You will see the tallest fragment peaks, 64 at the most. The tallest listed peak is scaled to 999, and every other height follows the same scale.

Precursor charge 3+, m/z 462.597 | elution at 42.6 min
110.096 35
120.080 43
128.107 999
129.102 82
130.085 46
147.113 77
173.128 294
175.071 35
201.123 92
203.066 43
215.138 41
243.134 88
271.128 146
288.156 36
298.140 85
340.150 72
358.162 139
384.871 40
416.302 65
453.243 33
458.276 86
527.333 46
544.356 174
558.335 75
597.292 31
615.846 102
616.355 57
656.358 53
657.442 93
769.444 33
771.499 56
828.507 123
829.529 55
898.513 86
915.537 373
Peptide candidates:
1. (+42.01)-LDSISGNLQRIK (confident)
Modifications: acetylation on the N-terminus
Matched intensity: 89%
Bond coverage: 10 of 11
Protein match: EMILIN-2 (EMILIN2, Q9BXX0)
Protein positions: 716-727
Organism: Homo sapiens
Observed mass: 1384.769 Da
Order taken from the database: R10-I11
Peak identities:
110.096 35 n/a
120.080 43 n/a
128.107 999 a1
129.102 82 y1-H2O
130.085 46 y1-NH3
147.113 77 y1
173.128 294 internal SI-CO
175.071 35 internal DS-CO
201.123 92 internal SI
203.066 43 internal DS
215.138 41 n/a
243.134 88 a2
271.128 146 b2
288.156 36 internal SIS
298.140 85 n/a
340.150 72 b3-H2O
358.162 139 b3
384.871 40 n/a
416.302 65 y3
453.243 33 b4-H2O
458.276 86 y8++
527.333 46 y4-NH3
544.356 174 y4
558.335 75 y10++
597.292 31 b6-H2O
615.846 102 y11++
616.355 57 n/a
656.358 53 n/a
657.442 93 y5
769.444 33 n/a
771.499 56 y6
828.507 123 y7
829.529 55 n/a
898.513 86 y8-NH3
915.537 373 y8

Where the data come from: Species sampled: Homo sapiens. Digestion of the proteins employed trypsin. The spectra were recorded with HCD fragmentation.